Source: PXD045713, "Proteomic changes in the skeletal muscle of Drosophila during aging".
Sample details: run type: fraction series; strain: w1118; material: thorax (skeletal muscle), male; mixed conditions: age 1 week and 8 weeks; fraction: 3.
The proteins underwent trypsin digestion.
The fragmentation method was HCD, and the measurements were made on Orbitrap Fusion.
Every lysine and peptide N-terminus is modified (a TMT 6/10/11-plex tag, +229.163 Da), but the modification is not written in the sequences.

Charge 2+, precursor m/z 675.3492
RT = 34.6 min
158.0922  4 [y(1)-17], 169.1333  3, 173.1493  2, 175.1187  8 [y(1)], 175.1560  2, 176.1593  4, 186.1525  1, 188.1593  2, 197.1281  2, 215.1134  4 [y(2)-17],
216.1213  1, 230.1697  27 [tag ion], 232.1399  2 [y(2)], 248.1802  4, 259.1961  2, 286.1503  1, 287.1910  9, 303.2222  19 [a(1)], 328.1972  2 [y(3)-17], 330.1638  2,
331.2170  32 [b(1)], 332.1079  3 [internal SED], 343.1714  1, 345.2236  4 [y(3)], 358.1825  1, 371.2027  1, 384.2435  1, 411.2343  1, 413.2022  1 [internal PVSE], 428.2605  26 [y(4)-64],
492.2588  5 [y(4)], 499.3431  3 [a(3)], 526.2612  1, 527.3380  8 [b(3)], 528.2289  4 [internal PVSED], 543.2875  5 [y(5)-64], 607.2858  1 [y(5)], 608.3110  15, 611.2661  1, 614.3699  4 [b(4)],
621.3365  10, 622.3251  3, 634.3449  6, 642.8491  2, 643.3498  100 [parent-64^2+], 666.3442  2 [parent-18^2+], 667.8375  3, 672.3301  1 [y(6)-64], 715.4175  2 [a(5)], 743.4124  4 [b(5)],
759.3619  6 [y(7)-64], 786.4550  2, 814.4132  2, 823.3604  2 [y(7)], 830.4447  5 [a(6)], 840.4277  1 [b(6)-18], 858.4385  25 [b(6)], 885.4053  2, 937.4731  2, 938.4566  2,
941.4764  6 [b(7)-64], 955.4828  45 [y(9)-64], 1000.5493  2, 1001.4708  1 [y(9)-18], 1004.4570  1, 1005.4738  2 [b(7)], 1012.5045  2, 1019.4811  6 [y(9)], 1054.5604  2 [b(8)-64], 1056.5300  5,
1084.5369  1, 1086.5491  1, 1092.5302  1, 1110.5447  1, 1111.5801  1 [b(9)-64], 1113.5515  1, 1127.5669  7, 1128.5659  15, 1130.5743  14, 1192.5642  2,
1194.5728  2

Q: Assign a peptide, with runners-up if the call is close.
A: TPVSEDM(+15.99)LGR
Estimated confidence: very strong, 99%
Alternatives: none found